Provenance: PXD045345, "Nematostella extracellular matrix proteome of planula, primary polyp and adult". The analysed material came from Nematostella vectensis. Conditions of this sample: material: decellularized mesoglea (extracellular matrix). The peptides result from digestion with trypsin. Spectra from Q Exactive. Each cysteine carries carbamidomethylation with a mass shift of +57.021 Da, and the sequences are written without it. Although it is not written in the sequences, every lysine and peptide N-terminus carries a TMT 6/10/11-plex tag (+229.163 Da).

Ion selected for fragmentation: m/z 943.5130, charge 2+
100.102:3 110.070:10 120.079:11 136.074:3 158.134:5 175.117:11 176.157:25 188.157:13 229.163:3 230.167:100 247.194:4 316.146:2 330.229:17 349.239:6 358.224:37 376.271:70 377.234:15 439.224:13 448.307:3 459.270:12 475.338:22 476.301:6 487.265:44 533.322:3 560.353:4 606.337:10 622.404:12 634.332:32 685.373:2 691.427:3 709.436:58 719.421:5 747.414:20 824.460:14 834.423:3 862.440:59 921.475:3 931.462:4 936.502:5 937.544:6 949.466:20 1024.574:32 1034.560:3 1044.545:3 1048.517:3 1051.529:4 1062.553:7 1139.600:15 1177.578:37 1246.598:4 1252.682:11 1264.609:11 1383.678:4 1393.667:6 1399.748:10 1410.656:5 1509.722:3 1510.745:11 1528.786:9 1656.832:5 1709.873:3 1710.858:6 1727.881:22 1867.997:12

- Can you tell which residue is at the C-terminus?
  The residue is lysine (K).

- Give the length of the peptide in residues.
  A total of 12 residues.

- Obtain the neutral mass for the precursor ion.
  1885.011 Da, which is the difference m/z − 1.00728 multiplied by 2.

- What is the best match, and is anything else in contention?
  QEFLDSLDSFVK (99%)

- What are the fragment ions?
  376.271 [y1], 475.338 [y2], 622.404 [y3], 709.436 [y4], 824.460 [y5], 937.544 [y6], 1024.574 [y7], 1139.600 [y8], 1252.682 [y9], 1399.748 [y10], 1528.786 [y11], 358.224 [b1], 487.265 [b2], 634.332 [b3], 747.414 [b4], 862.440 [b5], 949.466 [b6], 1062.553 [b7], 1177.578 [b8], 1264.609 [b9], 1510.745 [b11], 691.427 [y4-H2O], 931.462 [b6-H2O], 1044.545 [b7-H2O], 1246.598 [b9-H2O], 1393.667 [b10-H2O], 330.229 [a1], 459.270 [a2], 606.337 [a3], 719.421 [a4], 921.475 [a6], 1034.560 [a7], 316.146 [int. LDS], 120.079 [imm. F], 230.167 [whole tag]

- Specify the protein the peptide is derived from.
  Dynein heavy chain tail domain-containing protein (NEMVEDRAFT_v1g40874, A7SWB5), residues 179 to 190.

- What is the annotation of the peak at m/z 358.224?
  The peak at m/z 358.224 is b1: the first residue (Q), charge 1+.

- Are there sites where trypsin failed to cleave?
  No missed cleavages.